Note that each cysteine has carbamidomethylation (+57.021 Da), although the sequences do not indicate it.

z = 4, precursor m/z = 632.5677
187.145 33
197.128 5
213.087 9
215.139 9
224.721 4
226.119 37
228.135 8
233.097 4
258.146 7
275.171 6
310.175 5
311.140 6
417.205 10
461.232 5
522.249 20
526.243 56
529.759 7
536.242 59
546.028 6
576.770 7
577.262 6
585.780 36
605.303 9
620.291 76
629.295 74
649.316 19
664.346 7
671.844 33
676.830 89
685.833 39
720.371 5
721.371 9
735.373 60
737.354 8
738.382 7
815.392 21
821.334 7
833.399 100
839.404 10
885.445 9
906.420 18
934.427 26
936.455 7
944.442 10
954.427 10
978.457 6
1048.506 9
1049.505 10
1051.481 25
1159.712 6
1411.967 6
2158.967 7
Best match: RENFCNIHVSLVPQPSSTGEQK
Confidence: firm
Other candidates: none
PTMs: only the fixed ones; Chemical formula: C107H171N33O36S; Theoretical neutral mass: 2526.2285 Da; Precursor mass error: +5.2 ppm; Matched intensity: 70%; Cleavages seen: 11 of 21; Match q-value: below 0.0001; Protein match: CTP synthase 1 (Ctps1, P70698); Residues: 172-193; Species: Mus musculus; Precursor neutral mass: 2526.242 Da; Residues the ladder does not order: R1-N6, P13-Q14, P15-S16, S17-T18, G19-E20, Q21-K22
Fragment matches: 275.17 is y2+, 461.23 is y4+, 649.32 is y6+, 833.40 is y8+, 417.21 is y8++, 529.76 is y10++, 821.33 is b6+, 934.43 is b7+, 536.24 is b8++, 585.78 is b9++, 629.30 is b10++, 685.83 is b11++, 735.37 is b12++, 258.15 is y2-NH3+, 815.39 is y8-H2O+, 944.44 is y9-NH3+, 720.37 is y14-NH3++, 576.77 is b9-H2O++, 577.26 is b9-NH3++, 620.29 is b10-H2O++, 676.83 is b11-H2O++, 839.40 is b14-NH3++, 906.42 is a7+, 197.13 is internal VP, 226.12 is internal PQ, 228.14 is internal NI

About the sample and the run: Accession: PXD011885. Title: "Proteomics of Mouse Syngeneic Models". Species of origin: Mus musculus. The sample: strain: F9; tumor type: teratocarcinoma; extract: membrane-enriched fraction. The peptides come from proteins digested with trypsin. Mass spectrometer Q Exactive, fragmentation HCD.